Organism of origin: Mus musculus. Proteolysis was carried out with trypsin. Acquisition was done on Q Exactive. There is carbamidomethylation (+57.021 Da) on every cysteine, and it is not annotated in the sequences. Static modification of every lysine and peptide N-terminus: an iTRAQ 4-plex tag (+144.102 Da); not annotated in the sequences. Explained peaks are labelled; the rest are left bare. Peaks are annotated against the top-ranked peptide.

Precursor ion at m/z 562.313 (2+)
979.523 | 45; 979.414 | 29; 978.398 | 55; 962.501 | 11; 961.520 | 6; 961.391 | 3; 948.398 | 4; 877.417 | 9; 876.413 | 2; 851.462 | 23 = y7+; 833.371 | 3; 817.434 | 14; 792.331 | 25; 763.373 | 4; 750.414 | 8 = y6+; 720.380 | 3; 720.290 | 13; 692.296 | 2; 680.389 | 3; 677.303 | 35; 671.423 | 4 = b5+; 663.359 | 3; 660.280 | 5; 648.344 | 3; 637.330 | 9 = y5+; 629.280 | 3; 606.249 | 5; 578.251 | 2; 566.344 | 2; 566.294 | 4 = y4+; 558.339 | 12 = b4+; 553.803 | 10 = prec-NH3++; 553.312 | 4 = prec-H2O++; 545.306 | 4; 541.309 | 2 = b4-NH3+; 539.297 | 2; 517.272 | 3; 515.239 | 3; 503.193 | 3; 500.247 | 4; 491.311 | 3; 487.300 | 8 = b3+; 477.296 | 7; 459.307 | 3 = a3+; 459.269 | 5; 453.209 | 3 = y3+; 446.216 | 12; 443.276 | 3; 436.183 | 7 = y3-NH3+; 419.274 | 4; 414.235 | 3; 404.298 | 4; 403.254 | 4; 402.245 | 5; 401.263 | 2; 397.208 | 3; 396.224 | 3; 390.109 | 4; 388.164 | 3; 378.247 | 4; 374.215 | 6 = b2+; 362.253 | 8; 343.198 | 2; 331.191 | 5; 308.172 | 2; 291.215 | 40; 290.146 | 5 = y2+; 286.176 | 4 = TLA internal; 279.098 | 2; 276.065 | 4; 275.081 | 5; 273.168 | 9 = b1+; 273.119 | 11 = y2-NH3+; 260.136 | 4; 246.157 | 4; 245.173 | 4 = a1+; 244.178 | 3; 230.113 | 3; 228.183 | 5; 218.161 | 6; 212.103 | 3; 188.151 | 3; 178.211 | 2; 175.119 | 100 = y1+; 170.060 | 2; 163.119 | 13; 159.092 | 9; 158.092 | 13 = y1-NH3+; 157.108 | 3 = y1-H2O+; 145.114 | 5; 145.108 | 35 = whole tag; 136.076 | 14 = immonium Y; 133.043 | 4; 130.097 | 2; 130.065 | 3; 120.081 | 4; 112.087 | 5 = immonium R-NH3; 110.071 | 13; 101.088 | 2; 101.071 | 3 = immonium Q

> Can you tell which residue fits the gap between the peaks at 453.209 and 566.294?
Taking the difference yields 113.085, in agreement with leucine or isoleucine (L/I), residue mass 113.084.

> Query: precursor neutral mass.
Result 1122.611 Da; calc: (m/z − 1.00728) × 2.

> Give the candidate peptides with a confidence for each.
QTLAIYDR 0.99

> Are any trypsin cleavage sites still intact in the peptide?
No, none.

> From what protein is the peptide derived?
Large ribosomal subunit protein mL45 (Mrpl45, Q9D0Q7), residues 220 to 227.

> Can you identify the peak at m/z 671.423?
The ion b5+ accounts for m/z 671.423: the first 5 residues (QTLAI), charge 1+.

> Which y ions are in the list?
y1, y2, y3, y4, y5, y6 and y7.